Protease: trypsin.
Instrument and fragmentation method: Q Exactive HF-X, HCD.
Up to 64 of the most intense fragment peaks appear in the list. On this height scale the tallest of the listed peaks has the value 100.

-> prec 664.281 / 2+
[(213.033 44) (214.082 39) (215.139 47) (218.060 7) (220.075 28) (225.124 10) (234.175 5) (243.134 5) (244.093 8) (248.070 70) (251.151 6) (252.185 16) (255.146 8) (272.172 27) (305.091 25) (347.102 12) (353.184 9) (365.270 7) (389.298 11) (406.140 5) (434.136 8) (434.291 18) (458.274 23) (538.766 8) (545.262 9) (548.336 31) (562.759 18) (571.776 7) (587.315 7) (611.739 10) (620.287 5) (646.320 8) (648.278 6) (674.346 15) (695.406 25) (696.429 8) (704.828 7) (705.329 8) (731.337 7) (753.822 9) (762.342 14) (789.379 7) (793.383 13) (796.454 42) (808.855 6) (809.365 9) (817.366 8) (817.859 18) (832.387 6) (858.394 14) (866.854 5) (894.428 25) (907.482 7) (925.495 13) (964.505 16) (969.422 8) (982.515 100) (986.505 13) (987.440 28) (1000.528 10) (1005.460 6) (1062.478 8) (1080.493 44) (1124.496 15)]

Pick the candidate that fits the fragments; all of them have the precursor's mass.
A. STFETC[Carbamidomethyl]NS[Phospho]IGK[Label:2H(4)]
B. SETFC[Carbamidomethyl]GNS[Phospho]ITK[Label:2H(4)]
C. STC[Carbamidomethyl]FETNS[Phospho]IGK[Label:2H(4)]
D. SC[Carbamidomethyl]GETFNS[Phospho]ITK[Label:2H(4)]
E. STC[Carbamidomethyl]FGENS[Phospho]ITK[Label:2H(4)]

D; SC[Carbamidomethyl]GETFNS[Phospho]ITK[Label:2H(4)].

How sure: high, 98%
Peak annotations:
252.185: y2
365.270: y3
646.320: y5
793.383: y6
894.428: y7
1080.493: y9
248.070: b2
305.091: b3
434.136: b4
234.175: y2-H2O
434.291: y4-H3PO4
548.336: y5-H3PO4
695.406: y6-H3PO4
796.454: y7-H3PO4
925.495: y8-H3PO4
1005.460: y8-H2O
982.515: y9-H3PO4
1062.478: y9-H2O
571.776: y10-H3PO4++
220.075: a2
406.140: a4
215.139: int IT
218.060: int C[Carbamidomethyl]G
347.102: int C[Carbamidomethyl]GE